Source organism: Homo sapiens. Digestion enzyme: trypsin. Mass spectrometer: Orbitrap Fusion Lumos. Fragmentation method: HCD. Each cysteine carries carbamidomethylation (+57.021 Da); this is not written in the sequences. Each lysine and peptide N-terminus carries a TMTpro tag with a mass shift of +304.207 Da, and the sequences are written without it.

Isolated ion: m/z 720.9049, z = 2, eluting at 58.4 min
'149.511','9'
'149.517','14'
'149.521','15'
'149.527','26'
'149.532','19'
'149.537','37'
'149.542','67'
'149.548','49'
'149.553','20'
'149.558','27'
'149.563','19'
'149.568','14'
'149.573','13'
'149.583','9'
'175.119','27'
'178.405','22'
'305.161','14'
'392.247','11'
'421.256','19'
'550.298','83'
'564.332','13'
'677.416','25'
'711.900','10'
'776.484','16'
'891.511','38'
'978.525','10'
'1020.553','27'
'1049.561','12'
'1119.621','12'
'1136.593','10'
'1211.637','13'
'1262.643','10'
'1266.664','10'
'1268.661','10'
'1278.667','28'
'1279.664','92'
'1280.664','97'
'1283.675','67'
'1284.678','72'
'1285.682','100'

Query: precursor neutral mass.
Take the m/z, subtract 1.00728, multiply what remains by 2, and you get 1439.795 Da.

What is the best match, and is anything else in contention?
1. SATLVDEVFR | 99%

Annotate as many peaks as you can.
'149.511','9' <?>
'149.517','14' <?>
'149.521','15' <?>
'149.527','26' <?>
'149.532','19' <?>
'149.537','37' <?>
'149.542','67' <?>
'149.548','49' <?>
'149.553','20' <?>
'149.558','27' <?>
'149.563','19' <?>
'149.568','14' <?>
'149.573','13' <?>
'149.583','9' <?>
'175.119','27' <y(1)+>
'178.405','22' <?>
'305.161','14' <y(2)-NH3+>
'392.247','11' <b(1)+>
'421.256','19' <y(3)+>
'550.298','83' <y(4)+>
'564.332','13' <b(3)+>
'677.416','25' <b(4)+>
'711.900','10' <prec-H2O++>
'776.484','16' <b(5)+>
'891.511','38' <b(6)+>
'978.525','10' <y(8)+>
'1020.553','27' <b(7)+>
'1049.561','12' <y(9)+>
'1119.621','12' <b(8)+>
'1136.593','10' <?>
'1211.637','13' <?>
'1262.643','10' <?>
'1266.664','10' <?>
'1268.661','10' <?>
'1278.667','28' <?>
'1279.664','92' <?>
'1280.664','97' <?>
'1283.675','67' <?>
'1284.678','72' <?>
'1285.682','100' <?>

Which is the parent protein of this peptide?
Replication protein A 32 kDa subunit (RPA2, P15927), residues 56 to 65.

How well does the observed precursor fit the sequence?
From the calculated m/z, 720.9045, an error of +0.5 ppm follows.